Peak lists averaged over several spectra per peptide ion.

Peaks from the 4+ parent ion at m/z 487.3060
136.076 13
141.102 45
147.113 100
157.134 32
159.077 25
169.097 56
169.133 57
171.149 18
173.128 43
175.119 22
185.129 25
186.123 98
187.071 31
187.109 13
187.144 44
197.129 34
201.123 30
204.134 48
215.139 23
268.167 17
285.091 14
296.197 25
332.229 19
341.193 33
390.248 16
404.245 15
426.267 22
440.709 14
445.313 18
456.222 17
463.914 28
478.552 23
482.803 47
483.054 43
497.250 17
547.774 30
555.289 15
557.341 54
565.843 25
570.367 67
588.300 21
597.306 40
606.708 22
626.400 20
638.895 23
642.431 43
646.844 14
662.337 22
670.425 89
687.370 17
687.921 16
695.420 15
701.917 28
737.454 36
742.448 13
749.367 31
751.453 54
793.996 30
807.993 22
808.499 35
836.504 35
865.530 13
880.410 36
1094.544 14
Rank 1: SIRVTIHTARPGIVIGKK, 99%
Mods: none
Formula: C87H156N28O22
Bonds covered: 9 of 17
Protein match: Small ribosomal subunit protein uS3 (rpsC, P0A7V3)
Protein positions: 63-80
Organism: Escherichia coli
Matched peaks: 147.113 is y1; 332.229 is y3; 445.313 is y4; 570.367 is y11++; 638.895 is y12++; 426.267 is y12+++; 201.123 is b2; 557.341 is b5; 670.425 is b6; 404.245 is b7++; 701.917 is b13++; 751.453 is b14++; 807.993 is b15++; 836.504 is b16++; 737.454 is y14-NH3++; 742.448 is b14-H2O++; 173.128 is a2; 642.431 is a6; 482.803 is precursor-H2O++++; 483.054 is precursor-NH3++++; 268.167 is PGI internal; 808.499 is b15++ iso1

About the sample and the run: This sample is of Escherichia coli origin. Tandem mass spectra were obtained by HCD.